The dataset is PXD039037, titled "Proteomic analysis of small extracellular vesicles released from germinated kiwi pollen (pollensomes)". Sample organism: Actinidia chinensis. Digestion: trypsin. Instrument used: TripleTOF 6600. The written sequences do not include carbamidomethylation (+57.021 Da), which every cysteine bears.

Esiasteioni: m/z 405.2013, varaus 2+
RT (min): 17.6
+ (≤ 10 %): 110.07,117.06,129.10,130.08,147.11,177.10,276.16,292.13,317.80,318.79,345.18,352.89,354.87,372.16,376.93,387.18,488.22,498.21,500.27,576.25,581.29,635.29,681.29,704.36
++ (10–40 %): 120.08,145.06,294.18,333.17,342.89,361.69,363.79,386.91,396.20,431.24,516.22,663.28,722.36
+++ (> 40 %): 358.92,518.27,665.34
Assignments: {"y1 +K": 147.11, "y2 +F": 294.18, "y3 +H": 431.24, "y4 +S": 518.27, "y5 +F": 665.34, "y5^2+": 333.17, "y6 +G": 722.36, "y6^2+": 361.69, "b2 +SG": 145.06, "b3 +F": 292.13, "b5 +SH": 516.22, "b6 +F": 663.28, "y1-18": 129.10, "y1-17": 130.08, "y4-18": 500.27, "y6-18": 704.36, "b5-18": 498.21, "a2": 117.06, "a5": 488.22, "a6": 635.29, "parent-18^2+": 396.20, "H immonium": 110.07, "F immonium": 120.08}
Top hit: SGFSHFK [99%]
Modifications: none
Monoisotopic mass: 808.3868 Da
Explained intensity: 58%
Cleavages seen: 6 of 6
Measured neutral mass: 808.388 Da